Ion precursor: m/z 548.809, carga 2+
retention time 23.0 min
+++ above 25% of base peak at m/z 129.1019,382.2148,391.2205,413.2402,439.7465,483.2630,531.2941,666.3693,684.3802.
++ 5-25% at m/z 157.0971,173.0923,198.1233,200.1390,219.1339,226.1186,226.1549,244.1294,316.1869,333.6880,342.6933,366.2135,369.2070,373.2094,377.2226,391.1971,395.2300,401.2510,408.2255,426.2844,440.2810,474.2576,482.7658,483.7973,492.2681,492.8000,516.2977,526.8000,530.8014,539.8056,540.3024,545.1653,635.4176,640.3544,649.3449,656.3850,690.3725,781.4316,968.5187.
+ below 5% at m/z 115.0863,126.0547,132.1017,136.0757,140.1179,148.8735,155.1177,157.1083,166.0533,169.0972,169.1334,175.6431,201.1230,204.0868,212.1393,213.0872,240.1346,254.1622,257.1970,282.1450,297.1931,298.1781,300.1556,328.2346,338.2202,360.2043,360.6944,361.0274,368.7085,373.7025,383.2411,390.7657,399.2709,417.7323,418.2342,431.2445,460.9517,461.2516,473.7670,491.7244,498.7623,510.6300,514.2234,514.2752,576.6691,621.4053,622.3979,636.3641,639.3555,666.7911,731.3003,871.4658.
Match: KPRNSTPPSL
Posterior probability: 0.99
Alternative assignments: -
PTMs: none; Elemental formula: C47H81N15O15; Theoretical neutral mass: 1095.6037 Da; Share of listed intensity explained: 45%; Backbone bonds with an ion: 6 of 9; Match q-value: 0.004; Protein: Zinc finger C2HC domain-containing protein 1A (ZC2HC1A, Q96GY0); Position in protein: 239-248; Stretches of unproven order: R3-T6
Identified fragments: y4 at 413.2402, b6 at 684.3802, b7²⁺ at 391.2205, b6-H2O at 666.3693, b9²⁺ at 483.2630, b8²⁺ at 439.7465, b7-H2O²⁺ at 382.2148, b2 at 226.1549, y3 at 316.1869, y9 at 968.5187, p-NH3²⁺ at 540.3024, p-H2O²⁺ at 539.8056, a6 at 656.3850, b9-H2O²⁺ at 474.2576, b6-H2O²⁺ at 333.6880, y2 at 219.1339, y4-H2O at 395.2300, b6²⁺ at 342.6933, b7 at 781.4316, internal PR at 254.1622, y1 at 132.1017, y8 at 871.4658, internal PPS at 282.1450, y2-H2O at 201.1230, y3-H2O at 298.1781

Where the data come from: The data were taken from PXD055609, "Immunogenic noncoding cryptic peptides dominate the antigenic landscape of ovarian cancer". Sample from Homo sapiens. The sample: clinical group: metastatic ovarian cancer; extract: HLA class I immunopeptidome. The workflow contained no protease digestion step. Recorded with HCD fragmentation (instrument: Orbitrap Eclipse).